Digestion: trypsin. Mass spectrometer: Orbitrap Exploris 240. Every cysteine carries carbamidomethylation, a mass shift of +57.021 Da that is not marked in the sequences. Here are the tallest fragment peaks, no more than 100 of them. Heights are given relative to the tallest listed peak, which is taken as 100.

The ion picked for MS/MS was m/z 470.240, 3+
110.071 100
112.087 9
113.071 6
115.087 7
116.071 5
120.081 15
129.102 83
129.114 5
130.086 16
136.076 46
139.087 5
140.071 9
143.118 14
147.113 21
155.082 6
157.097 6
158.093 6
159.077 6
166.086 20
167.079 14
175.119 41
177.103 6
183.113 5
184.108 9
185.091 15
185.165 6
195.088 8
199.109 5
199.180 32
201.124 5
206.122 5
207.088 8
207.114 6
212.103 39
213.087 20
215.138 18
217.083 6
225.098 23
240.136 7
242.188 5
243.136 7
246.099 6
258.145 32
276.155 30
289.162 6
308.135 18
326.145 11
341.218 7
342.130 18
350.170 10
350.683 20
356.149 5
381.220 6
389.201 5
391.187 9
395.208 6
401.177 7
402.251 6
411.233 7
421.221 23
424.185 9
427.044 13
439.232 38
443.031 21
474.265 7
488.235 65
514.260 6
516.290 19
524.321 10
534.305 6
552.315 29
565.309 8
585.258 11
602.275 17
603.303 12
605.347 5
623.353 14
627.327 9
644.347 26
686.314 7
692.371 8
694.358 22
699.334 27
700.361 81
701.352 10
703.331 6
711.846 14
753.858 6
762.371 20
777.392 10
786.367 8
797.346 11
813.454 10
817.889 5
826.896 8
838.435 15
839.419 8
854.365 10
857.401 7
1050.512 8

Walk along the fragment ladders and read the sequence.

Neutral mass 1407.698 Da (precursor m/z 470.240, 3+).

y ions in order from the C-terminus, measured from water plus a proton (19.018):
y1 147.113: +128.095 = K
y2 276.155: +129.042 = E
y3 391.187: +115.032 = D
y4 488.235: +97.048 = P
y5 602.275: +114.040 = N
y6 699.334: +97.059 = P
y7 786.367: +87.033 = S
y8 857.401: +71.034 = A
The whole peptide (MH+) lies 551.30 above the last y ion, matching a gap, left open

The b ions, taken from the N-terminus, build up from a proton (1.007):
b2 225.098: +224.091 = a gap consistent with H + S
b3 326.145: +101.047 = T
b4 439.232: +113.087 = L/I
b5 552.315: +113.083 = L/I
b6 623.353: +71.038 = A

These steps get as far as <224.091>TLLASPNPDEK, leaving the gaps open. Read L as L or I.

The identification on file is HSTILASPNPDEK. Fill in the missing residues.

HS weighs 224.091, for the gap of 224.091.
Peptide mass: 1407.699 Da (calculated).

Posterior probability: 0.99
Fragment annotation:
ion	m/z
y1	147.113
y2	276.155
y3	391.187
y4	488.235
y5	602.275
y6	699.334
y6^2+	350.170
y7	786.367
y8	857.401
b2	225.098
b3	326.145
b4	439.232
b5	552.315
b6	623.353
y1-H2O	129.102
y1-NH3	130.086
y2-H2O	258.145
y5-NH3	585.258
y12-H2O^2+	627.327
b2-H2O	207.088
b3-H2O	308.135
b4-H2O	421.221
b5-H2O	534.305
b6-H2O	605.347
b7-H2O	692.371
a4	411.233
a5	524.321
internal PDE	342.130
internal PNPD	424.185
immonium H	110.071